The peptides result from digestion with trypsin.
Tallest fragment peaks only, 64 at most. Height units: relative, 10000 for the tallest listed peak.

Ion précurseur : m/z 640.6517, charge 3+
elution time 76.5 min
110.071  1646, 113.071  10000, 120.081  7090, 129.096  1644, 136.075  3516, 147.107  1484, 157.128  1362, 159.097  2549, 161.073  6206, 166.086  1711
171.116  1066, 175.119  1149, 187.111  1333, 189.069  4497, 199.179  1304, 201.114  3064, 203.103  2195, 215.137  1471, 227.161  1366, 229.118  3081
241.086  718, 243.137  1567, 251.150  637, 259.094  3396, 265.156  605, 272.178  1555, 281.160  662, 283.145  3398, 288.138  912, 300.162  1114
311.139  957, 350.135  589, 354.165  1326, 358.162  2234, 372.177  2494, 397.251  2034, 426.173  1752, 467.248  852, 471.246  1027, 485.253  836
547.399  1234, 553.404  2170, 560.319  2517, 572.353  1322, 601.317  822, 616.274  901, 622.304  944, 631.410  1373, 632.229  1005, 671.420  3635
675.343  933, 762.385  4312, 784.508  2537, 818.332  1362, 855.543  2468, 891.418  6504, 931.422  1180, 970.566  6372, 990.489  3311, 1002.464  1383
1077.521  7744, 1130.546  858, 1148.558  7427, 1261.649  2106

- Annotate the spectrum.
  560.319 y4 | 675.343 y5 | 762.385 y6 | 891.418 y7 | 990.489 y8 | 1077.521 y9 | 1148.558 y10 | 1261.649 y11 | 189.069 b2 | 288.138 b3 | 1130.546 y10-H2O | 161.073 a2 | 354.165 internal-EEL-H2O | 358.162 internal-VEE | 372.177 internal-EEL | 471.246 internal-VEEL | 110.071 H immonium | 136.075 Y immonium

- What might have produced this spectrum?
  GMVEELLASVESDYHIK 0.99
Probably co-isolated: FYDAIVNALVR [z=2] - 175.119 y1 | 311.139 b2 | 572.353 y5 | 671.420 y6 | 784.508 y7 | 855.543 y8 | 970.566 y9